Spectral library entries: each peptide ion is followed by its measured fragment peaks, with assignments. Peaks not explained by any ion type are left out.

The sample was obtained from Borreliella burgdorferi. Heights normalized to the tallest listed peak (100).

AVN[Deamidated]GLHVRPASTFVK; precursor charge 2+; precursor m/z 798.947
[120.081, 33] = immonium F
[129.102, 47] = y1-H2O
[130.086, 28] = y1-NH3
[143.118, 39] = a2
[147.113, 59] = y1
[246.182, 38] = y2
[357.178, 21] = internal PAST
[593.305, 19] = b6
[593.822, 27] = b12-H2O++
[602.827, 37] = b12++
[656.382, 73] = y12++
[667.357, 26] = b13-H2O++
[676.363, 65] = b13++
[713.896, 100] = y13++
[725.895, 25] = b14++
[749.420, 24] = y7
[790.440, 23] = p-NH3++
[848.475, 22] = b8
[905.522, 26] = y8
[1004.590, 31] = y9
[1141.649, 34] = y10
[1204.645, 27] = b12
[1323.718, 36] = a13
[1351.717, 56] = b13
[1422.785, 36] = a14
[1426.780, 47] = y13
[1450.780, 30] = b14
Confidence: firm, 99%

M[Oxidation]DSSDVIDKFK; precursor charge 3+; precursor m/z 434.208
[88.040, 7] = immonium D
[120.081, 23] = immonium F
[129.103, 58] = y1-H2O
[130.087, 15] = y1-NH3
[147.113, 19] = y1
[175.072, 9] = internal SS
[199.072, 7] = b2-CH4SO
[203.067, 7] = internal DS
[244.130, 19] = internal DK
[263.070, 23] = b2
[276.171, 12] = y2-H2O
[294.182, 42] = y2
[325.698, 11] = y5++
[350.103, 7] = b3
[391.199, 17] = internal DKF
[422.277, 27] = y3
[488.164, 47] = b5-CH4SO
[504.283, 13] = internal IDKF
[519.294, 10] = y4-H2O
[534.152, 8] = b5-H2O
[537.305, 100] = y4
[552.162, 24] = b5
[587.232, 36] = b6-CH4SO
[650.389, 68] = y5
[749.457, 12] = y6
[864.485, 8] = y7
Confidence: firm, 99%

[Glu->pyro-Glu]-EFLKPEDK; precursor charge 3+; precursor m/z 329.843
[84.045, 14] = a1
[84.081, 55] = immonium K-NH3
[86.097, 55] = immonium L/I
[102.055, 4] = immonium E
[120.081, 58] = immonium F
[129.102, 100] = y1-H2O
[130.086, 11] = y1-NH3
[147.113, 13] = y1
[199.108, 8] = internal PE-CO
[227.103, 8] = internal PE
[231.113, 27] = a2
[244.130, 3] = y2-H2O
[244.622, 6] = y4++
[262.140, 26] = y2
[300.156, 3] = y5-NH3++
[308.670, 3] = y5++
[342.130, 13] = internal PED
[373.173, 14] = y3-H2O
[391.183, 7] = y3
[470.226, 5] = y4-H2O
[488.236, 42] = y4
Confidence: firm, 99%

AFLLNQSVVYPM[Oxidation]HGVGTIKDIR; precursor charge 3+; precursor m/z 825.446
[110.071, 11] = immonium H
[120.081, 21] = immonium F
[136.076, 11] = immonium Y
[175.119, 12] = y1
[191.118, 45] = a2
[219.113, 90] = b2
[243.109, 17] = internal NQ
[286.177, 10] = internal SVV
[288.204, 100] = y2
[332.198, 60] = b3
[548.319, 11] = y10++
[638.364, 25] = y12-CH4SO++
[670.363, 59] = y12++
[719.896, 21] = y13-CH4SO++
[751.896, 32] = y13++
[769.431, 9] = y14-CH4SO++
[801.430, 18] = y14++
[802.481, 24] = y7
[850.964, 12] = y15++
[862.482, 17] = y16-CH4SO++
[894.480, 22] = y16++
[901.549, 11] = y8
[950.000, 12] = y17-NH3++
[958.570, 36] = y9
[983.532, 20] = y18-CH4SO++
[1015.531, 20] = y18++
[1095.630, 29] = y10
[1275.720, 71] = y12-CH4SO
[1339.718, 62] = y12
[1438.782, 22] = y13-CH4SO
[1502.781, 19] = y13
[1537.852, 11] = y14-CH4SO
Confidence: firm, 99%

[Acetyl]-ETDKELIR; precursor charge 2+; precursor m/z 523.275
[84.045, 9] = immonium E-H2O
[86.097, 23] = immonium L/I
[158.093, 8] = y1-NH3
[175.119, 68] = y1
[271.177, 13] = y2-NH3
[288.204, 49] = y2
[370.137, 8] = b3-H2O
[401.288, 95] = y3
[512.321, 20] = y4-H2O
[530.332, 100] = y4
Confidence: good, 90%

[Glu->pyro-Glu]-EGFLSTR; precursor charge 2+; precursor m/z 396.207
[86.097, 20] = immonium L/I
[120.081, 100] = immonium F
[169.061, 1] = b2
[175.119, 2] = y1
[177.103, 7] = internal GF-CO
[205.097, 7] = internal GF
[276.167, 2] = y2
[363.199, 10] = y3
[476.283, 3] = y4
Confidence: firm, 99%